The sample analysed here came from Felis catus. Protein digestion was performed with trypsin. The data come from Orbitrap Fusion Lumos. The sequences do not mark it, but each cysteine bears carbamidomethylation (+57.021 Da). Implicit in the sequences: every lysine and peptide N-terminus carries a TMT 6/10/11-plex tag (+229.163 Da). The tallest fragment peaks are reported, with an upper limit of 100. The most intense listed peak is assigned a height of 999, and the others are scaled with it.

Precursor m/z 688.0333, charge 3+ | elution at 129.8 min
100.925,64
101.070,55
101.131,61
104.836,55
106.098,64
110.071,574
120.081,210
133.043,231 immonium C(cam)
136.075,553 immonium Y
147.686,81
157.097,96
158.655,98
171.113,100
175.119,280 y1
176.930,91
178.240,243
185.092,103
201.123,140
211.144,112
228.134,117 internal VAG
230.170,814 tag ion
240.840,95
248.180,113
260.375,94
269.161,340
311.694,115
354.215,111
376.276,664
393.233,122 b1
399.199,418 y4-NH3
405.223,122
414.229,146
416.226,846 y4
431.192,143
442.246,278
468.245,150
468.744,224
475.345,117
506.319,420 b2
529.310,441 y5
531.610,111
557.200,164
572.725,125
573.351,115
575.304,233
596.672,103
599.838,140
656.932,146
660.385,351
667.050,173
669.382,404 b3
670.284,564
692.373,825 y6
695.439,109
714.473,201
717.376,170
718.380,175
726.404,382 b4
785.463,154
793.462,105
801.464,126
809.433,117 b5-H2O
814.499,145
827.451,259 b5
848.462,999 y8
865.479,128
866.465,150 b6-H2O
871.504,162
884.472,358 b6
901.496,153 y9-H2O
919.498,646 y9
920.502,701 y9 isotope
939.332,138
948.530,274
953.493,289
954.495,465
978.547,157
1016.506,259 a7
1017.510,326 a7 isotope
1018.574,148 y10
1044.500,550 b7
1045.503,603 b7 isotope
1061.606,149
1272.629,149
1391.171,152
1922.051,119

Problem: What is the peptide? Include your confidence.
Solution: YLYGTGCVAGVYLPGSR (90%)

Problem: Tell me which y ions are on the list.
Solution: y1, y4, y5, y6, y8, y9 and y10.

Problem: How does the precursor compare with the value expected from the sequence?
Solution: Compared with the calculated m/z (688.0258), the error amounts to +10.9 ppm.

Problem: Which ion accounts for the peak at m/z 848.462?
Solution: At m/z 848.462 the ion is y8, which denotes the last 8 residues (GVYLPGSR), charge 1+.

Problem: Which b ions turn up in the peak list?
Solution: b1, b2, b3, b4, b5, b6 and b7.